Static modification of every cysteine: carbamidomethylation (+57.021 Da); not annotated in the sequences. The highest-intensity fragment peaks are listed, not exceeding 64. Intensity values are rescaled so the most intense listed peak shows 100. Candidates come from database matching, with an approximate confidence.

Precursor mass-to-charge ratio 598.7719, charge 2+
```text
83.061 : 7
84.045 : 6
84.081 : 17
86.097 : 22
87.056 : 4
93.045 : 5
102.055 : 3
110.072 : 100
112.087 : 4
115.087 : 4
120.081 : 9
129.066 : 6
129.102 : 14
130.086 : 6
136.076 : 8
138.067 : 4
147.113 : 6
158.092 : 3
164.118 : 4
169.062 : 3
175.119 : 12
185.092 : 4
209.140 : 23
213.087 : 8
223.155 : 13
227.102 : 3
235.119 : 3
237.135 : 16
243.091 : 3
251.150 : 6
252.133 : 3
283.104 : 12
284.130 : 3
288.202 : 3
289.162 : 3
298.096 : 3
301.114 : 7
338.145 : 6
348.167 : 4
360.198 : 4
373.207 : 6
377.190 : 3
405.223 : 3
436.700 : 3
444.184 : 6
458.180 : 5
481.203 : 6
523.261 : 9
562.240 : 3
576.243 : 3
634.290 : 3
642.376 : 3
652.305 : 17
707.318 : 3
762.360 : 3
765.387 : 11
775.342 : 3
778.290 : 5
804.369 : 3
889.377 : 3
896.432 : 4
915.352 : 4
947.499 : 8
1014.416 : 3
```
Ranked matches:
- EGNMIEYAGGR (confidence 99%)
Molecular formula: C49H77N15O18S
Monoisotopic mass: 1195.5292 Da
Error: +0.1 ppm
Backbone bonds with an ion: 7 of 10
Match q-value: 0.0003
Protein match: Protein disulfide-isomerase (M513_06612, A0A085N2H7)
Protein positions: 107-117
Protein's organism: Trichuris suis
Order not fixed by the main ion series: E1-N3
Assignments: 84.05 (immonium E-H2O) | 86.10 (immonium L/I) | 87.06 (immonium N) | 102.06 (a1+) | 112.09 (immonium R-NH3) | 136.08 (immonium Y) | 158.09 (y1-NH3+) | 169.06 (b2-H2O+) | 175.12 (y1+) | 283.10 (b3-H2O+) | 289.16 (y3+) | 301.11 (b3+) | 360.20 (y4+) | 523.26 (y5+) | 634.29 (y6-H2O+) | 652.31 (y6+) | 765.39 (y7+) | 896.43 (y8+)

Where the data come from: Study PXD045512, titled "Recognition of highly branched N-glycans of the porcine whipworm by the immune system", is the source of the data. The sample material stems from Trichuris suis. The protease used was trypsin. The spectra were recorded on Q Exactive.